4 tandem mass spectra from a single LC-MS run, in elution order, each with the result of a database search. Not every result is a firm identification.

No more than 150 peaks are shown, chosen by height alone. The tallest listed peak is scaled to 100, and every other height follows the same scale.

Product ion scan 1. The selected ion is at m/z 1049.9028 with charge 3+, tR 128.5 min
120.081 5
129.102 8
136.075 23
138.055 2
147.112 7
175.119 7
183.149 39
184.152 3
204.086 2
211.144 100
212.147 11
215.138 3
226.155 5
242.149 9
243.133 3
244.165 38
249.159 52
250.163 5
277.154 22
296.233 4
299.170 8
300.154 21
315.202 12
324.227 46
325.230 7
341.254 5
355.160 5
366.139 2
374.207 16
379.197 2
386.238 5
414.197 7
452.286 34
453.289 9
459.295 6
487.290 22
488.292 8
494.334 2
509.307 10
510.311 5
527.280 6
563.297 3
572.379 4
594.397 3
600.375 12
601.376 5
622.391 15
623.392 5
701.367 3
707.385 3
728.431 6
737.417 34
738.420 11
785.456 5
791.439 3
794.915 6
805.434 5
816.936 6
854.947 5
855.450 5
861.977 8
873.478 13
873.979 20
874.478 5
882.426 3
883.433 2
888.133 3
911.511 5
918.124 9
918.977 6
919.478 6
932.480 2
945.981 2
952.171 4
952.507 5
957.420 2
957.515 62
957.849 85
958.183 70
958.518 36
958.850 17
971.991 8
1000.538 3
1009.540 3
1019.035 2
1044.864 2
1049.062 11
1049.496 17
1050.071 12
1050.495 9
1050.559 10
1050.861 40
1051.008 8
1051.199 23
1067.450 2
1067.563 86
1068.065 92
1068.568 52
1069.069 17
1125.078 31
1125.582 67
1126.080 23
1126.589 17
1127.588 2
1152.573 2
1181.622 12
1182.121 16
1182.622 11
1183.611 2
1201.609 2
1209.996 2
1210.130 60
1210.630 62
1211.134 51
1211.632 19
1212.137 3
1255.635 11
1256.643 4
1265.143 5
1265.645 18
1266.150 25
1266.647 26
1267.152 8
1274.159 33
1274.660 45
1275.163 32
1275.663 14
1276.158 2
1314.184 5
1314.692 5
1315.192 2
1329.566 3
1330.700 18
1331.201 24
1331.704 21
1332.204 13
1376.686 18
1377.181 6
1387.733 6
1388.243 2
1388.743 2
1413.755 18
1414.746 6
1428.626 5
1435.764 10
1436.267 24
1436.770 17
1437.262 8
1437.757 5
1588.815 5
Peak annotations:
- y1, 147.112
- y2, 244.165
- y3, 315.202
- y4, 386.238
- y12, 1125.582
- y12^2, 563.297
- y17^2, 854.947
- y18^2, 918.977
- y20^2, 1019.035
- y21^2, 1067.563
- y22^2, 1125.078
- y23^2, 1181.622
- y24^2, 1210.130
- y25^2, 1274.159
- y26^2, 1330.700
- y28^2, 1435.764
- y28^3, 957.515
- b2, 277.154
- b3, 374.207
- b4, 487.290
- b5, 600.375
- b6, 728.431
- b7, 785.456
- y1-H2O, 129.102
- y2-H2O, 226.155
- y24-NH3^2, 1201.609
- y25-H2O^2, 1265.143
- y25-NH3^2, 1265.645
- a2, 249.159
- a4, 459.295
- a5, 572.379
- internal IP-CO, 183.149
- internal IP, 211.144
- internal IQ, 242.149
- internal IQG, 299.170
- internal IPL, 324.227
- internal QGID, 414.197
- internal PLIQ, 452.286
- internal PLIQG, 509.307
- internal PLIQGI, 622.391
- imm Y, 136.075
- internal IP-CO+i, 184.152
- internal IP+i, 212.147
- a2+i, 250.163
- internal IPL+i, 325.230
- internal PLIQ+i, 453.289
- b4+i, 488.292
- internal PLIQG+i, 510.311
- b5+i, 601.376
- internal PLIQGI+i, 623.392
- y17^2+i, 855.450
- y18^2+i, 919.478
- y28^3+i, 957.849
- y28^3+2i, 958.183
- y28^3+3i, 958.518
- y21^2+i, 1068.065
- y21^2+2i, 1068.568
- y21^2+3i, 1069.069
- y12+i, 1126.589
- y12+2i, 1127.588
- y23^2+i, 1182.121
- y23^2+2i, 1182.622
- y24^2+i, 1210.630
- y24^2+2i, 1211.134
- y24^2+3i, 1211.632
- y25-NH3^2+i, 1266.150
- y25-NH3^2+2i, 1266.647
- y25-NH3^2+3i, 1267.152
- y25^2+i, 1274.660
- y25^2+2i, 1275.163
- y25^2+3i, 1275.663
- y26^2+i, 1331.201
- y26^2+2i, 1331.704
- y26^2+3i, 1332.204
- y28^2+i, 1436.267
- y28^2+2i, 1436.770
- y28^2+3i, 1437.262
Peptide call: YIPLIQGIDPSLQAENRIPGPSQTTAAAPK picked at isotope +1
Confidence in the match: strong, 90%
PTMs: none
Elemental formula: C140H228N38O44
Protein: Disco-interacting protein 2 homolog A (DIP2A, Q14689)
Location: 49-78
Measured neutral mass: 3146.687 Da (M+1 peak)

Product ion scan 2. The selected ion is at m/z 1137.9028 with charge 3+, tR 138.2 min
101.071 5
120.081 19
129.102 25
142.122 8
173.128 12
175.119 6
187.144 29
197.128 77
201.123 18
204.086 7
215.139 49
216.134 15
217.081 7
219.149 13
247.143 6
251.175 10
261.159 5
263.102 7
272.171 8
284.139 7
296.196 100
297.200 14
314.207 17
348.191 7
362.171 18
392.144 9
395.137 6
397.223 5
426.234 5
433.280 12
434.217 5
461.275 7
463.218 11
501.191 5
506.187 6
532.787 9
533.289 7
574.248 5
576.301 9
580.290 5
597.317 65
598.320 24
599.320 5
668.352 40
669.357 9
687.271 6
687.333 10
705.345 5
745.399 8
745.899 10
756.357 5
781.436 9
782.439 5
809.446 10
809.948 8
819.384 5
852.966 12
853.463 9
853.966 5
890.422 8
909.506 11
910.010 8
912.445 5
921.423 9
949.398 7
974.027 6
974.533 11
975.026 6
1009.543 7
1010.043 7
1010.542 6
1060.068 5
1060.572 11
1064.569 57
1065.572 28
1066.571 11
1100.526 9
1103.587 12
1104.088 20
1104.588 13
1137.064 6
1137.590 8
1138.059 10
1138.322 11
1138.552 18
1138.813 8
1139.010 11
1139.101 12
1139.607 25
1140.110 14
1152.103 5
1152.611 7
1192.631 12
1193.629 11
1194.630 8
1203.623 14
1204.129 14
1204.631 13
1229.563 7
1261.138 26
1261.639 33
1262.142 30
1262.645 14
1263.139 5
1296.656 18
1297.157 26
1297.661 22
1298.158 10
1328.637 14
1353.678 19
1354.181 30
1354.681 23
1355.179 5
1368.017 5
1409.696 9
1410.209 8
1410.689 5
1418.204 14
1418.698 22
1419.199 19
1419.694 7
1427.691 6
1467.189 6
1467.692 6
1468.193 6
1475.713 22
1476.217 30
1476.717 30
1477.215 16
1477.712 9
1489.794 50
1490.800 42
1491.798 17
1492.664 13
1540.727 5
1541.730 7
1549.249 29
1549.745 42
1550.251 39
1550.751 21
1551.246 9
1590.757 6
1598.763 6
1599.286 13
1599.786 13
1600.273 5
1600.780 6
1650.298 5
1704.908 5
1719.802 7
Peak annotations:
- y1, 175.119
- y2, 272.171
- y5, 597.317
- y6, 668.352
- y7, 781.436
- y9, 1064.569
- y9^2, 532.787
- y10, 1192.631
- y13, 1489.794
- y13^2, 745.399
- y14^2, 809.446
- y15, 1704.908
- y15^2, 852.966
- y16^2, 909.506
- y17^2, 974.027
- y18^2, 1009.543
- y19^2, 1060.068
- y20^2, 1103.587
- y22^2, 1203.623
- y23^2, 1261.138
- y24^2, 1296.656
- y25^2, 1353.678
- y26^2, 1418.204
- y27^2, 1475.713
- y28^2, 1549.249
- b2, 215.139
- b3, 314.207
- b4, 461.275
- b5, 576.301
- b6, 705.345
- b7, 819.384
- b8, 890.422
- y5-NH3, 580.290
- y26-NH3^2, 1409.696
- y27-NH3^2, 1467.189
- y28-NH3^2, 1540.727
- b2-H2O, 197.128
- b3-H2O, 296.196
- b6-H2O, 687.333
- a2, 187.144
- a4, 433.280
- internal TV-CO, 173.128
- internal TV, 201.123
- internal SK, 216.134
- internal VF-CO, 219.149
- internal VF, 247.143
- internal FD, 263.102
- internal PW, 284.139
- internal TVF, 348.191
- internal VFD, 362.171
- internal FDE, 392.144
- internal PWI, 397.223
- internal PTVQ, 426.234
- internal TVFD, 463.218
- internal FDEN, 506.187
- imm Q, 101.071
- imm F, 120.081
- b3-H2O+i, 297.200
- y9^2+i, 533.289
- y5+i, 598.320
- y5+2i, 599.320
- y6+i, 669.357
- y13^2+i, 745.899
- y7+i, 782.439
- y14^2+i, 809.948
- y15^2+i, 853.463
- y15^2+2i, 853.966
- y16^2+i, 910.010
- y17^2+i, 974.533
- y18^2+i, 1010.043
- y18^2+2i, 1010.542
- y19^2+i, 1060.572
- y9+i, 1065.572
- y9+2i, 1066.571
- y20^2+i, 1104.088
- y20^2+2i, 1104.588
- y10+i, 1193.629
- y10+2i, 1194.630
- y22^2+i, 1204.129
- y22^2+2i, 1204.631
- y23^2+i, 1261.639
- y23^2+2i, 1262.142
- y23^2+3i, 1262.645
- y24^2+i, 1297.157
- y24^2+2i, 1297.661
- y24^2+3i, 1298.158
- y25^2+i, 1354.181
- y25^2+2i, 1354.681
- y25^2+3i, 1355.179
- y26-NH3^2+i, 1410.209
- y26^2+i, 1418.698
- y26^2+2i, 1419.199
- y26^2+3i, 1419.694
- y27-NH3^2+i, 1467.692
- y27-NH3^2+2i, 1468.193
- y27^2+i, 1476.217
- y27^2+2i, 1476.717
- y27^2+3i, 1477.215
- y13+i, 1490.800
- y13+2i, 1491.798
- y28^2+i, 1549.745
- y28^2+2i, 1550.251
- y28^2+3i, 1550.751
Peptide call: ITVFDENADEASTAELSKPTVQPWIAPPMPR picked at isotope +1
Confidence in the match: strong, 90%
PTMs: none
Elemental formula: C152H236N38O49S
Protein: Mitotic checkpoint serine/threonine-protein kinase BUB1 beta (BUB1B, O60566)
Location: 272-302
Measured neutral mass: 3410.687 Da (M+1 peak)

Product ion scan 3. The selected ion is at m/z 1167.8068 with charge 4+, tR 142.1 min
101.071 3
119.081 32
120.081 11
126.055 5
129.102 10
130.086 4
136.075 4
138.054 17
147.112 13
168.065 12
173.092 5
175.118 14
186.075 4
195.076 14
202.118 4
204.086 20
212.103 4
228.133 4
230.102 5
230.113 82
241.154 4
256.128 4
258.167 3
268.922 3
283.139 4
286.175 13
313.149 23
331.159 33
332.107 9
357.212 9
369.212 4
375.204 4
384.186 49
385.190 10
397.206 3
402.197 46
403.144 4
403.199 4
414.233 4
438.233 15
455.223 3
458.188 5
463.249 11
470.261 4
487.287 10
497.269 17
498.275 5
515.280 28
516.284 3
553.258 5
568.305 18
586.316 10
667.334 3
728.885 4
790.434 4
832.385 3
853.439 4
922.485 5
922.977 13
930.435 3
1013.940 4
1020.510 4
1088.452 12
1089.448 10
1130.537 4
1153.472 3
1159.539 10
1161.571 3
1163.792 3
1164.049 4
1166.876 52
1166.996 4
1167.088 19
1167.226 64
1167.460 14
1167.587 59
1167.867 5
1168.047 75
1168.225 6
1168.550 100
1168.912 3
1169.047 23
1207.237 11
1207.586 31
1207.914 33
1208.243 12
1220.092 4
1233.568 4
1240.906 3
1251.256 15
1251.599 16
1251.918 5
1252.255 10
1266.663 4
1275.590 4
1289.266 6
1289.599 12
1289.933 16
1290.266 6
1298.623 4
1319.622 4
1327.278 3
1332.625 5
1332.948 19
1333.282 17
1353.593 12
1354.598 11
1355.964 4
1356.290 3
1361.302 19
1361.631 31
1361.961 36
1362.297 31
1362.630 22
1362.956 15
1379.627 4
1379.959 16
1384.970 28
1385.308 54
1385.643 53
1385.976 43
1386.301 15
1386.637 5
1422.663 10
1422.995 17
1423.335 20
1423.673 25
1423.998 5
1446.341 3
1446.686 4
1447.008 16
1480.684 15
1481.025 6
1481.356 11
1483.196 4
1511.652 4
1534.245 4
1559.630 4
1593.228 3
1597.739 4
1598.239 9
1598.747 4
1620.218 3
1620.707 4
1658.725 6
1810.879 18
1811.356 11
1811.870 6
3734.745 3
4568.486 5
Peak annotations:
- y1, 147.112
- y3, 438.233
- y4, 553.258
- y8, 1088.452
- y12, 1559.630
- y26^2, 1597.739
- y30^3, 1207.237
- y32^3, 1289.266
- y34^3, 1361.302
- y35^3, 1384.970
- y36^3, 1422.663
- y37^3, 1446.341
- b2, 230.113
- b3, 331.159
- b4, 402.197
- b5, 515.280
- b6, 586.316
- y1-H2O, 129.102
- y1-NH3, 130.086
- y16-NH3^2, 1013.940
- b2-H2O, 212.103
- b3-H2O, 313.149
- b4-H2O, 384.186
- b5-H2O, 497.269
- b6-H2O, 568.305
- a2, 202.118
- a5, 487.287
- internal TA, 173.092
- internal NI, 228.133
- internal TAI, 286.175
- internal SED, 332.107
- internal TAIA, 357.212
- internal ASED, 403.144
- internal QTAI, 414.233
- imm Q, 101.071
- imm Y, 136.075
- b4-H2O+i, 385.190
- b4+i, 403.199
- b5-H2O+i, 498.275
- b5+i, 516.284
- y8+i, 1089.448
- y32^3+i, 1289.599
- y32^3+2i, 1289.933
- y32^3+3i, 1290.266
- y34^3+i, 1361.631
- y34^3+2i, 1361.961
- y34^3+3i, 1362.297
- y35^3+i, 1385.308
- y35^3+2i, 1385.643
- y35^3+3i, 1385.976
- y36^3+i, 1422.995
- y36^3+2i, 1423.335
- y36^3+3i, 1423.673
- y37^3+i, 1446.686
- y37^3+2i, 1447.008
- y26^2+i, 1598.239
- y26^2+2i, 1598.747
Peptide call: TQTAIASEDMPNTLTEAEKLLTQHENIKNEIDNYEEDYQK picked at isotope +1
Confidence in the match: weak, 40%
Next best: TQTAIASEDMPNTLTEAEKLLTQHEN(+0.98)IKNEIDNYEEDYQK (very weak, 25%); TQTAIASEDMPNTLTEAEKLLTQ(+0.98)HENIKNEIDNYEEDYQK (very weak, 20%); another sequence or form (very weak, 15%)
Protein: Spectrin beta chain, non-erythrocytic 1 (SPTBN1, Q01082)
Location: 1081-1120
Measured neutral mass: 4667.198 Da (M+1 peak)

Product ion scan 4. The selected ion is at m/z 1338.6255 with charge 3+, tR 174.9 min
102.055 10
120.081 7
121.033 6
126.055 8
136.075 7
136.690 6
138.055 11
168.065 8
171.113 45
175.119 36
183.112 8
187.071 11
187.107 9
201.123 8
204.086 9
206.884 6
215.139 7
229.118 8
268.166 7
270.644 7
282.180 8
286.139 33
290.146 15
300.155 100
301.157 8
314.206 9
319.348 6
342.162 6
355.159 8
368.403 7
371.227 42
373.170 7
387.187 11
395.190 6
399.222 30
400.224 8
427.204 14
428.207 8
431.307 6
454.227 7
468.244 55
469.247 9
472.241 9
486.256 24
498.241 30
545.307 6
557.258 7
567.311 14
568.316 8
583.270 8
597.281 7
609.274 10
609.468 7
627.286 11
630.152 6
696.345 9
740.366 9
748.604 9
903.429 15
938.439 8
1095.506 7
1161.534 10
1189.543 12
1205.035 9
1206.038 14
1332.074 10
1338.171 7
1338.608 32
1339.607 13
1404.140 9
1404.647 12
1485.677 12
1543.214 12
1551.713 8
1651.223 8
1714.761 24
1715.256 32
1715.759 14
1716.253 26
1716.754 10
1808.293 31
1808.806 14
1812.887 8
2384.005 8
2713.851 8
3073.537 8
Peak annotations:
- y1, 175.119
- y2, 290.146
- y3, 427.204
- y4, 498.241
- y5, 627.286
- y6, 740.366
- y7, 903.429
- y15^2, 938.439
- y19^2, 1205.035
- y28^2, 1714.761
- b2, 171.113
- b3, 300.155
- b4, 399.222
- b5, 486.256
- y5-H2O, 609.274
- b5-H2O, 468.244
- b6-H2O, 567.311
- b11-H2O, 1189.543
- a4, 371.227
- internal GE, 187.071
- internal VS, 187.107
- internal EV-CO, 201.123
- internal EV, 229.118
- internal GEV, 286.139
- internal GEVS, 373.170
- imm E, 102.055
- imm F, 120.081
- imm Y, 136.075
- b3+i, 301.157
- b4+i, 400.224
- y3+i, 428.207
- b5-H2O+i, 469.247
- b6-H2O+i, 568.316
- y28^2+i, 1715.256
- y28^2+2i, 1715.759
- y28^2+3i, 1716.253
Peptide call: LGEVSVESENYVQAVEEFQSC(+57.02)LNLQEQYLEAHDR picked at isotope +1
Confidence in the match: moderate, 80%
Next best: LGEVSVESENYVQ(+0.98)AVEEFQSC(+57.02)LNLQEQYLEAHDR (very weak, 5%); another sequence or form (very weak, 15%)
Protein: Nuclear autoantigenic sperm protein (NASP, P49321)
Location: 548-581
Measured neutral mass: 4012.855 Da (M+1 peak)

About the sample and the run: Organism: Homo sapiens. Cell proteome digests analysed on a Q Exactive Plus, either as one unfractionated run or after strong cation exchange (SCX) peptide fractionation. Experimental condition: method: strong cation exchange fractionation; extract: strong cation exchange peptide fraction; fraction: SCX fraction 5. The digesting enzyme was trypsin. Which fragmentation method? HCD.